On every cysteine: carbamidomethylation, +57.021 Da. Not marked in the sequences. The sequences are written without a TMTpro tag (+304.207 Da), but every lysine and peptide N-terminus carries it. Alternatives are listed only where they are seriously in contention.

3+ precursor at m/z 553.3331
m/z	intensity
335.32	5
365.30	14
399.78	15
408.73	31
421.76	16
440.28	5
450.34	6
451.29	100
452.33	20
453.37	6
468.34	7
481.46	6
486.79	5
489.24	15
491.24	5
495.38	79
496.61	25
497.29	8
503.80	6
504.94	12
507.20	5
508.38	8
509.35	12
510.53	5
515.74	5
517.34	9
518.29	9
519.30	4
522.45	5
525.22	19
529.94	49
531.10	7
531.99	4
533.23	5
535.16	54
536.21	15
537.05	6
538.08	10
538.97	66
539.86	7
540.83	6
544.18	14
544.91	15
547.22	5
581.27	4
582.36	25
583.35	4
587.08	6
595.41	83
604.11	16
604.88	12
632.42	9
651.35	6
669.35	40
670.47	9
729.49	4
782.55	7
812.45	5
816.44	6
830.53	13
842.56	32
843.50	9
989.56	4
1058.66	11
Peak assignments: 451.29 [y1]; 582.36 [y2]; 669.35 [y3]; 335.32 [y3++]; 816.44 [y4]; 408.73 [y4++]; 517.34 [b2]; 632.42 [b3]; 729.49 [b4]; 365.30 [b4++]; 842.56 [b5]; 421.76 [b5++]; 989.56 [b6]; 495.38 [b6++]; 538.97 [b7++]; 651.35 [y3-H2O]; 399.78 [y4-H2O++]; 504.94 [y6-H2O++]; 1058.66 [b7-H2O]; 529.94 [b7-H2O++]; 595.41 [b8-H2O++]; 489.24 [a2]; 452.33 [y1 M+1]; 583.35 [y2 M+1]; 670.47 [y3 M+1]; 843.50 [b5 M+1]
Assignment: LVDPLFSMK 99%
Formula: C65[13C]14H130N12[15N]4O19S | Intensity explained: 65% | Bonds covered: 7 of 8 | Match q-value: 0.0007 | Protein match: Glucosamine-6-phosphate deaminase 2 (GNPDA2, Q8TDQ7) | Position in protein: 265-273 | Order not fixed by the main ion series: L1-V2

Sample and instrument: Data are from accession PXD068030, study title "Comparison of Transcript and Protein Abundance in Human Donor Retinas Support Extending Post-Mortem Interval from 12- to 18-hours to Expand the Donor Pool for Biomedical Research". The origin of the sample is Homo sapiens. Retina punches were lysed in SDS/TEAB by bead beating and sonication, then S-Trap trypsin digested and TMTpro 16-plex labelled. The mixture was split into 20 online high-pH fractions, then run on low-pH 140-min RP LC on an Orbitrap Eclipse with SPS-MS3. Sample details: material: retina (macular punch inferior to fovea); mixed in multiplex: post-mortem interval 12 h and 18 h, 7 donors; fraction: high pH fraction 32% acetonitrile. Digestion was done with trypsin. How were the spectra acquired? On Orbitrap Eclipse, using CID. Low-resolution MS/MS; allow 0.5 m/z on fragment masses.